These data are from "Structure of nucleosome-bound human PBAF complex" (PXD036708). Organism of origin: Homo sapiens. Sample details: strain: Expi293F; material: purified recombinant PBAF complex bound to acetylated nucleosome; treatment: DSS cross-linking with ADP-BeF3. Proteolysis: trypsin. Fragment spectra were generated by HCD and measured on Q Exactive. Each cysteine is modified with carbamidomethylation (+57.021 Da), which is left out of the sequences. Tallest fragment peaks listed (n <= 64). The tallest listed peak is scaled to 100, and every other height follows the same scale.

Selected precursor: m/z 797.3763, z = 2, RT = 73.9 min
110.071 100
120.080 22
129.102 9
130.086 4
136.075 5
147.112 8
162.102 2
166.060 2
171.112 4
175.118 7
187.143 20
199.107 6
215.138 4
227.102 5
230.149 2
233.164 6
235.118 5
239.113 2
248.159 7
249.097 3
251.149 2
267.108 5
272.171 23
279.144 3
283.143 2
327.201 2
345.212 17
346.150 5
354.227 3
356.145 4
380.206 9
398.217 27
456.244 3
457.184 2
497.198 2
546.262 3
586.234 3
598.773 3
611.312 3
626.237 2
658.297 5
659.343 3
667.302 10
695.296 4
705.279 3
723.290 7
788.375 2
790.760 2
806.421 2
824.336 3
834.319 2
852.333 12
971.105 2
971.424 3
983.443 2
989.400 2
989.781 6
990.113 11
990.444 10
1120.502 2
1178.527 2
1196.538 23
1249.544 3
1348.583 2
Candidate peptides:
1. FIHPEETEHEPTK 0.99
Mods: none
Formula: C71H104N18O24
Monoisotopic mass: 1592.7471 Da
Protein match: Protein polybromo-1 (PBRM1, Q86U86)
Cleavage: one end was not made by the enzyme
Peak labels: Imm-H = 110.07 | Imm-F = 120.08 | y(1)-18 = 129.10 | y(1)-17 = 130.09 | y(1) = 147.11 | PT-28 internal = 171.11 | PT internal = 199.11 | PE internal = 227.10 | y(2)-18 = 230.15 | a(2) = 233.16 | HP internal = 235.12 | EH-28 internal = 239.11 | y(2) = 248.16 | EH-18 internal = 249.10 | IH internal = 251.15 | EH internal = 267.11 | y(3)-18 = 327.20 | y(3) = 345.21 | PEE internal = 356.15 | b(3)-18 = 380.21 | b(3) = 398.22 | y(4)-18 = 456.24 | ETEH internal = 497.20 | PEETE internal = 586.23 | y(10)^2 = 598.77 | y(5) = 611.31 | y(11)-18^2 = 658.30 | y(11)^2 = 667.30 | PEETEH internal = 723.29 | p-18^2 = 788.38 | b(8) = 983.44 | b(9) = 1120.50 | y(10)-18 = 1178.53 | y(10) = 1196.54 | b(10) = 1249.54